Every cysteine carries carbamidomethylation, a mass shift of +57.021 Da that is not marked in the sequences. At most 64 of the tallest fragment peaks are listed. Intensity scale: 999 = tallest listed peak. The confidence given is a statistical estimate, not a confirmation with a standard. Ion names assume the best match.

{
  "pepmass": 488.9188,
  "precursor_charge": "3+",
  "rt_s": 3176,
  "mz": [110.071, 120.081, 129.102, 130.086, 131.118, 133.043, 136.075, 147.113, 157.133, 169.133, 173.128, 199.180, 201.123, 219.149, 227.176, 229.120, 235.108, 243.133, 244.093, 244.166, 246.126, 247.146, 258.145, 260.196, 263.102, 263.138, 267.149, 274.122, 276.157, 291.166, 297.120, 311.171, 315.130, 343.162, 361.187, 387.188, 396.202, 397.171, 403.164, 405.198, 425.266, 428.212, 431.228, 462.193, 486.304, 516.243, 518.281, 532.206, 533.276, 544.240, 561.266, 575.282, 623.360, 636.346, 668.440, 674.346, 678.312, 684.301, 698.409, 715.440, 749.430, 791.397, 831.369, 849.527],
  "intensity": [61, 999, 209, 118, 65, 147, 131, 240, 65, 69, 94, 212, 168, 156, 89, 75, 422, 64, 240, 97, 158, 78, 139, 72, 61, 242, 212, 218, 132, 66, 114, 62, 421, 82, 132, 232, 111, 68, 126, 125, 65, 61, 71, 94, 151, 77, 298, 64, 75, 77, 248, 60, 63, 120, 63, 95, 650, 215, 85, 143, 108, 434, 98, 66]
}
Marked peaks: 147.11 (y1 +K); 276.16 (y2 +E); 405.20 (y3 +E); 518.28 (y4 +L); 678.31 (y5 +C); 791.40 (y6 +L); 396.20 (y6++); 247.15 (b2 +FV); 361.19 (b3 +N); 561.27 (b5 +EA); 674.35 (b6 +I); 129.10 (y1-H2O); 130.09 (y1-NH3); 258.15 (y2-H2O); 387.19 (y3-H2O); 544.24 (b5-NH3); 219.15 (a2); 199.18 (internal IL-CO); 227.18 (internal IL); 243.13 (internal LE); 244.09 (internal NE); 246.13 (internal LC-CO); 274.12 (internal LC); 297.12 (internal NEA-H2O); 315.13 (internal NEA); 343.16 (internal VNE); 403.16 (internal CLE); 428.21 (internal NEAI); 532.21 (internal CLEE); 120.08 (imm F); 133.04 (imm C(cam))
Candidate peptides:
* FVNEAILCLEEK - 0.99
Precursor error: +1.1 ppm; Cleavages seen: 9 of 11; Source protein: Trifunctional enzyme subunit alpha, mitochondrial (PSYICH_LOCUS4018, A0A9P0CMP8); Location: 675-686; Species: Psylliodes chrysocephalus; Neutral mass: 1463.735 Da; Residues whose order the peaks leave open: F1-V2, E4-A5
Another precursor seems to contribute: YGLPVNFQAILIHPNKK, 4+, precursor 488.78. Ions: 431.23 (b4); 486.30 (y4); 623.36 (y5); 849.53 (y7)

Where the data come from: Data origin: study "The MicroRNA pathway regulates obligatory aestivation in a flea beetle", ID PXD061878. The sample was taken from Psylliodes chrysocephalus. Sample details: material: whole body, adult females (pool of 4). The protease used was trypsin. MS instrument: Q Exactive | fragmentation: HCD.